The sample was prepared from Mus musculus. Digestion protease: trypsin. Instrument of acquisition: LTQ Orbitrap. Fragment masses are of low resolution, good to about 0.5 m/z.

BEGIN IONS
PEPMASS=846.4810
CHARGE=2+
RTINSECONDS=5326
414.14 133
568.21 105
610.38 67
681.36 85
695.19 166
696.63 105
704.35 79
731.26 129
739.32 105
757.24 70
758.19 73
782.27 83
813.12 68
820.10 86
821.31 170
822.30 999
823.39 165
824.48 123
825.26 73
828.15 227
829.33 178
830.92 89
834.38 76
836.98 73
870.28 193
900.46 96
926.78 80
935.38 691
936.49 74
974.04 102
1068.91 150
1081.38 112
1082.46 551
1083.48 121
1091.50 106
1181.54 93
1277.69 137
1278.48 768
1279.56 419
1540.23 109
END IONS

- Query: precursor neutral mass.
  In daltons, 1690.947, from (m/z − 1.00728) × 2.

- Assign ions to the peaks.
  414.14 [b4+] | 610.38 [b6+] | 704.35 [y12++] | 739.32 [b7-H2O+] | 757.24 [b7+] | 822.30 [y7+] | 823.39 [y7+ 13C] | 870.28 [b8+] | 935.38 [y8+] | 936.49 [y8+ 13C] | 1082.46 [y9+] | 1083.48 [y9+ 13C] | 1181.54 [y10+] | 1278.48 [y11+] | 1279.56 [y11+ 13C]

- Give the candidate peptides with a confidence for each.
  LGDQPVFLPTQMLVK(+6.02)
Reliability: 99%

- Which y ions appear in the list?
  y7, y8, y9, y10, y11 and y12.